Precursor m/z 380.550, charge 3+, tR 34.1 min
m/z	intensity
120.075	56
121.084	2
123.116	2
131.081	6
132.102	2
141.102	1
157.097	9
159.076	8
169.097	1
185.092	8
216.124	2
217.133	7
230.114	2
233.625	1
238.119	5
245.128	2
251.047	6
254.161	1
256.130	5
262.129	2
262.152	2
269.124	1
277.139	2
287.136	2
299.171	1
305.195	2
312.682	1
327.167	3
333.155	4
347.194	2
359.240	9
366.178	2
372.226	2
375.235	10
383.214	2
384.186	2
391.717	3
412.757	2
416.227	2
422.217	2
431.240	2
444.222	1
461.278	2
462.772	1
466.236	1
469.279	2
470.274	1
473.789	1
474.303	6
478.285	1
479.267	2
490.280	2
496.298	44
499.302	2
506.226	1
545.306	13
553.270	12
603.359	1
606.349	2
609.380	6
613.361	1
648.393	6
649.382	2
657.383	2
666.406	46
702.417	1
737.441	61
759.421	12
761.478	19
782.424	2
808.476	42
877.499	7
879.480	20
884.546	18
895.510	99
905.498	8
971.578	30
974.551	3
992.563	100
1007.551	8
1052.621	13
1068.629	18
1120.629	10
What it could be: {"FPSAAGLHRAL": 0.99}
Formula: C52H82N16O13 | Calculated mass: 1138.6247 Da | Share of listed intensity explained: 57% | Cleavages seen: 9 of 10 | From protein: E3 ISG15--protein ligase HERC5 (HERC5, Q9UII4) | Position in protein: 36-46 | Species: Homo sapiens | Residues the ladder does not order: R9-A10
Peaks accounted for:
mz,ion
131.081,internal SA-CO
132.102,y1
159.076,internal SA
217.133,a2
230.114,internal SAA
238.119,internal PSA-H2O
245.128,b2
256.130,internal PSA
287.136,internal SAAG
305.195,y5++
327.167,internal PSAA
359.240,y3
384.186,internal PSAAG
478.285,y4-H2O
479.267,y4-NH3
496.298,y4
609.380,y5
649.382,y6-NH3
666.406,y6
737.441,y7
808.476,y8
877.499,y9-H2O
895.510,y9
974.551,y10-H2O
992.563,y10
Likely co-fragmented peptide: SPRPDLVSRL/3 at m/z 380.56, with b2 185.092, y3 375.235, y4 474.303, b5 553.270, y6 702.417, y9 1052.621

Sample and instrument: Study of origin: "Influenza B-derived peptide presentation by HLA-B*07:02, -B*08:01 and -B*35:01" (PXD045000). Sample origin: Homo sapiens. The spectra come from peptides that were not subjected to protease digestion. The measurements were made on Q Exactive.